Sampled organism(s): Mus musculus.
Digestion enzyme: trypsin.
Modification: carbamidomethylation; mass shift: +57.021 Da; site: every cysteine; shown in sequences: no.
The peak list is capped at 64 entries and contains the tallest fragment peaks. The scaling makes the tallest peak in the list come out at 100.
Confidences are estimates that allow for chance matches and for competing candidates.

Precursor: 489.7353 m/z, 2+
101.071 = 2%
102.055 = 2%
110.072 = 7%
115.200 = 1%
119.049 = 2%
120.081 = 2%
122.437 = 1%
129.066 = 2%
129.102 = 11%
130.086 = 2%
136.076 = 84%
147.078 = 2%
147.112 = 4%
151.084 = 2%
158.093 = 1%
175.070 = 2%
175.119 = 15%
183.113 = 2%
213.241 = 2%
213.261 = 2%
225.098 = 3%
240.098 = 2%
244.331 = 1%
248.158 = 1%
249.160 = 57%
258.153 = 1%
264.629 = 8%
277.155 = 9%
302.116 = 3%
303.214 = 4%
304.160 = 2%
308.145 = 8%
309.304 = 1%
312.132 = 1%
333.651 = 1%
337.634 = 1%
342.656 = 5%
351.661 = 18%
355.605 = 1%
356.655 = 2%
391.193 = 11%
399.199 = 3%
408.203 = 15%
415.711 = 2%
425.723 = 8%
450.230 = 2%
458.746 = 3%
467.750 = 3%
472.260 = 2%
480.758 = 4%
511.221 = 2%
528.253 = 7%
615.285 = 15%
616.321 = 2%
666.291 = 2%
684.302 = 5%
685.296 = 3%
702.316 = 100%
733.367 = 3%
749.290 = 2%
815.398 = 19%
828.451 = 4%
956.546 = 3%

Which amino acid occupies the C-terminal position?
That is arginine (R).

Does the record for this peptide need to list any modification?
No modifications to list.

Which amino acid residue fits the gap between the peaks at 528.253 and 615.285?
The separation is 87.032, consistent with serine (S) at residue mass 87.032.

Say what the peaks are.
imm E: 102.055
imm H: 110.072
imm Y: 136.076
SS-CO internal: 147.078
y1-NH3: 158.093
SS internal: 175.070
y1: 175.119
SH internal: 225.098
a2: 249.160
y4^2: 264.629
b2: 277.155
y2: 304.160
y5^2: 308.145
SSH internal: 312.132
y6-H2O^2: 342.656
y6^2: 351.661
y3: 391.193
y7-H2O^2: 399.199
y7^2: 408.203
y4-NH3: 511.221
y4: 528.253
y5: 615.285
y6-H2O: 684.302
y6: 702.316
y7: 815.398

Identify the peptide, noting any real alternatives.
YLSSHSER
How sure: confident
Lower-ranked matches: none found

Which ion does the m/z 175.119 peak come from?
At m/z 175.119: y1, corresponding to the last residue (R), charge 1+.